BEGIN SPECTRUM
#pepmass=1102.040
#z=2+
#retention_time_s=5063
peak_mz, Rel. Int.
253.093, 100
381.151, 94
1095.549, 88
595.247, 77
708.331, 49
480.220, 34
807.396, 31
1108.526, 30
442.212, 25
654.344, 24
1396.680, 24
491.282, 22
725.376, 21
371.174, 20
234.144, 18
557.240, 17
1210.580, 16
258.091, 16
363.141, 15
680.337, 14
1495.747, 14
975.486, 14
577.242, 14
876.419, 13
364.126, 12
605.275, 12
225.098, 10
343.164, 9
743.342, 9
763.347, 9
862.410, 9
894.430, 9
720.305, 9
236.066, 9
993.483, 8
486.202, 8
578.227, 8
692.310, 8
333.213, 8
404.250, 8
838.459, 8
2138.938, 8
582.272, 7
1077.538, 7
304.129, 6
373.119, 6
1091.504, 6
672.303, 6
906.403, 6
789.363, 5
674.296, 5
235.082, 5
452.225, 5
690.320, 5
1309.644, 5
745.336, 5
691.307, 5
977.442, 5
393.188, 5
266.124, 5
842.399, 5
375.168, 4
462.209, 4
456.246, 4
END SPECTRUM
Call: DHQVDIVSVDPC[+57.0215]LAYSAVSK
Conf.: 0.99
Chemical formula: C95H151N25O33S | Theoretical neutral mass: 2202.0627 Da | Explained intensity: 85% | Bond coverage: 16 of 19 | Neutral mass: 2202.065 Da | Stretches of unproven order: D1-H2, P11-C12, S19-K20
Ions assigned:
  225.098 a2
  234.144 y2
  235.082 b2-18
  253.093 b2
  258.091 internal-PC[+57.0215]
  266.124 internal-HQ
  333.213 y3
  363.141 b3-18
  364.126 b3-17
  371.174 internal-PC[+57.0215]L
  373.119 internal-DPC[+57.0215]
  381.151 b3
  404.250 y4
  442.212 internal-PC[+57.0215]LA
  452.225 a4
  456.246 internal-QVDI
  462.209 b4-18
  480.220 b4
  486.202 internal-DPC[+57.0215]L
  491.282 y5
  595.247 b5
  605.275 internal-PC[+57.0215]LAY
  654.344 y6
  674.296 b12-18^2
  680.337 a6
  690.320 b6-18
  691.307 b6-17
  692.310 internal-PC[+57.0215]LAYS
  708.331 b6
  725.376 y7
  807.396 b7
  838.459 y8
  876.419 b8-18
  894.430 b8
  975.486 b9-18
  1077.538 y10-18
  1091.504 b10-17
  1095.549 y10
  1108.526 b10
  1210.580 y11
  1309.644 y12
  1396.680 y13
  1495.747 y14

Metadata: The sample: organism: Cuerna striata; material: spermatostyles (pooled from several males); extract: SDS-PAGE gel slice, in-gel tryptic digest; fraction: gel slice 2. Proteolysis was carried out with trypsin. Acquisition instrument: Orbitrap Fusion Lumos.